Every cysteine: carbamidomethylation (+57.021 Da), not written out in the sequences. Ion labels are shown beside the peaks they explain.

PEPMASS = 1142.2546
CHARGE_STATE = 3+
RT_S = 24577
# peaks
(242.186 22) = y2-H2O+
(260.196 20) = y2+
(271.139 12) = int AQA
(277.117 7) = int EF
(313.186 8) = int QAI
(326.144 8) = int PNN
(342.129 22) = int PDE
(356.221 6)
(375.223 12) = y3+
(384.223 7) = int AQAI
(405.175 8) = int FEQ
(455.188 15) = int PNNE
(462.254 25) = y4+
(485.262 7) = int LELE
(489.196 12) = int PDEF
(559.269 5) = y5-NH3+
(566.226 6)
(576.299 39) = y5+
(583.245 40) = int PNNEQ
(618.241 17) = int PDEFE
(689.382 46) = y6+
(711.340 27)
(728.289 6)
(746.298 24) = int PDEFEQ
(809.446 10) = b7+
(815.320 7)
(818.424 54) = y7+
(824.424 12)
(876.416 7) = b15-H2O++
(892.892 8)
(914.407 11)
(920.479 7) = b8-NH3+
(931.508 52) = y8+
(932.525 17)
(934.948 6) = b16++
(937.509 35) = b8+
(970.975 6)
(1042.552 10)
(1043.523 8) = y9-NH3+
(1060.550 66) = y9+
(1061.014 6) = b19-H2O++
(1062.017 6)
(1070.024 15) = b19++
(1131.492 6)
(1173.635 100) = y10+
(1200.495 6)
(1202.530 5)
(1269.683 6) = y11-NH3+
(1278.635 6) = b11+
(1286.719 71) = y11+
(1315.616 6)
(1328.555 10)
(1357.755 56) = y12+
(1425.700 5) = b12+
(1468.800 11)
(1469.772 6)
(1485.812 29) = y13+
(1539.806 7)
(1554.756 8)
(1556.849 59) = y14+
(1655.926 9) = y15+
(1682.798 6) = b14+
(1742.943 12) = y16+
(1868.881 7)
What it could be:
1) ILKPNNEQPDEFEQSVAQAILELELNSDLK (prob. 99%)
Elemental formula: C150H242N38O53 | Mass error: +0.3 ppm | Bond coverage: 19 of 29 | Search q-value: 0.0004 | Precursor neutral mass: 3423.742 Da | Stretches of unproven order: I1-E7, P9-E11, E13-Q14, L29-K30

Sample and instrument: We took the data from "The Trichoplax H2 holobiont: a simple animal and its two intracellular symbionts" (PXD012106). Sample species: Trichoplax sp. H2. Recorded for this sample: material: whole animals. Digestion was done with trypsin. Recorded with HCD fragmentation (instrument: Q Exactive).